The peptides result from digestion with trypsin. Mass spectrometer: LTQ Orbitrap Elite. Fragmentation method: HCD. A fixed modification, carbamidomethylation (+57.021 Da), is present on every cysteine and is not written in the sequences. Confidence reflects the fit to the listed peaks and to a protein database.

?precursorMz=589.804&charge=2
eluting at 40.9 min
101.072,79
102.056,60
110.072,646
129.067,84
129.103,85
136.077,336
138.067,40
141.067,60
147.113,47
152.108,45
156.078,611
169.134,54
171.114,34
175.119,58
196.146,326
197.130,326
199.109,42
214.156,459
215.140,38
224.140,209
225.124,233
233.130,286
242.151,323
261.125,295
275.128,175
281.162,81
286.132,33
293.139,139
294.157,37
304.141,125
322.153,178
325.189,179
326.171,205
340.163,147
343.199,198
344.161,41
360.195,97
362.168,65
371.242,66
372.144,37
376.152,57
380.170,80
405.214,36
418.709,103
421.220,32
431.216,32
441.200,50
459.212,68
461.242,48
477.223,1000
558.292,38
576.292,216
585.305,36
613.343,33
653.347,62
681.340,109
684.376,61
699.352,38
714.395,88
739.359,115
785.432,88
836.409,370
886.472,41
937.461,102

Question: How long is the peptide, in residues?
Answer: Number of residues: 10.

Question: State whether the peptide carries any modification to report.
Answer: No, none.

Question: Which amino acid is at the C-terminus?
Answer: Histidine, symbol H.

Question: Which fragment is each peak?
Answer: 156.078 -> y1+ +H, 293.139 -> y2+ +H, 380.170 -> y3+ +S, 477.223 -> y4+ +P, 576.292 -> y5+ +V, 739.359 -> y6+ +Y, 836.409 -> y7+ +P, 418.709 -> y7++, 937.461 -> y8+ +T, 242.151 -> b2+ +QL, 343.199 -> b3+ +T, 886.472 -> b8+, 138.067 -> y1-H2O+, 275.128 -> y2-H2O+, 459.212 -> y4-H2O+, 224.140 -> b2-H2O+, 225.124 -> b2-NH3+, 325.189 -> b3-H2O+, 326.171 -> b3-NH3+, 585.305 -> b5-H2O+, 684.376 -> b6-H2O+, 101.072 -> a1+, 214.156 -> a2+, 169.134 -> int(VP-CO), 171.114 -> int(TP-CO), 197.130 -> int(VP), 199.109 -> int(TP), 215.140 -> int(LT), 233.130 -> int(PY-CO), 261.125 -> int(PY), 304.141 -> int(PSH-H2O), 322.153 -> int(PSH), 360.195 -> int(PYV), 421.220 -> int(VPSH), 461.242 -> int(TPYV), 681.340 -> int(PYVPSH), 110.072 -> imm. H, 136.077 -> imm. Y

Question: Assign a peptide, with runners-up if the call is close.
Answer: QLTPYVPSHH (99%)

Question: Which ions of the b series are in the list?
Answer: b2, b3 and b8.

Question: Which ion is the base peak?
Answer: You are looking at y4+ at m/z 477.223, which corresponds to the last 4 residues (PSHH), charge 1+.